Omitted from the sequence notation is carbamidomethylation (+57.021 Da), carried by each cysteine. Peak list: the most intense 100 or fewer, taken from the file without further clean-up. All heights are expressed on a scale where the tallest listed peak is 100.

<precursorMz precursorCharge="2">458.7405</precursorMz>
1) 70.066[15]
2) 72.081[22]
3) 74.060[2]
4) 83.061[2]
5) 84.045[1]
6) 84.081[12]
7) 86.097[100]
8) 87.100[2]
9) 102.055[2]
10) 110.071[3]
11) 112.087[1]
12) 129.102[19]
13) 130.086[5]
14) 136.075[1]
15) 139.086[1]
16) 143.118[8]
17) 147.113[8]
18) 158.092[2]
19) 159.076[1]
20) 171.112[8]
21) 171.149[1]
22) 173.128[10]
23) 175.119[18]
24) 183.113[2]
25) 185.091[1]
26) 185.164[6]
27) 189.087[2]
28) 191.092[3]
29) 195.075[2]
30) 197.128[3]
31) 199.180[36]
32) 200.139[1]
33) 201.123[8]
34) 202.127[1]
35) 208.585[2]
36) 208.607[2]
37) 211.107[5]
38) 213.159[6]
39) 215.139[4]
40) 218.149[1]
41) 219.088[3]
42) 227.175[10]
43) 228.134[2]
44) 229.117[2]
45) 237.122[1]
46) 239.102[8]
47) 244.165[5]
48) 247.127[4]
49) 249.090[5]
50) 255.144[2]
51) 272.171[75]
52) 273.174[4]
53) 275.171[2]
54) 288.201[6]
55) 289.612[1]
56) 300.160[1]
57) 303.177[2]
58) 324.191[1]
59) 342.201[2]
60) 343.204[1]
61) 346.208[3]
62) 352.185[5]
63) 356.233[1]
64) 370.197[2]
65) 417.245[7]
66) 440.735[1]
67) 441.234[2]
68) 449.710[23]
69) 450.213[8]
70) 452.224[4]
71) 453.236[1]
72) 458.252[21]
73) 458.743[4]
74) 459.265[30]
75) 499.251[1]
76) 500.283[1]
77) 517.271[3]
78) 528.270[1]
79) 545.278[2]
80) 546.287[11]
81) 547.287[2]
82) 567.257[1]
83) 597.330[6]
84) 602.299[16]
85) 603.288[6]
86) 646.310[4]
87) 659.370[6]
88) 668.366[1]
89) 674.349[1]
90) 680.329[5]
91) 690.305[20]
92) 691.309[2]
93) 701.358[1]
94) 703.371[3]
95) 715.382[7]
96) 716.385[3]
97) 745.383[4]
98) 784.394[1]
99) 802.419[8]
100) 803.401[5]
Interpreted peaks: y1 +R at 175.119, y2 +P at 272.171, y6 at 690.305, b2 +LL at 227.175, y1-NH3 at 158.092, y2-NH3 at 255.144, a2 at 199.180, int LS-CO at 173.128, int LS-H2O at 183.113, int ST at 189.087, int LS at 201.123, imm. P at 70.066, imm. T at 74.060, imm. L/I at 86.097, imm. R-NH3 at 112.087, imm. L/I+i at 87.100, int LS+i at 202.127, y2+i at 273.174, y6+i at 691.309
Peptide: LLSTDDPR (80%)
Precursor neutral mass: 915.466 Da

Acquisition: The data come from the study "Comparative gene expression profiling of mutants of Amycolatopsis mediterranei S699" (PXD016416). The sample comes from Amycolatopsis mediterranei S699. The sample: material: cells. For digestion, trypsin was used. The mass spectrometer was Q Exactive.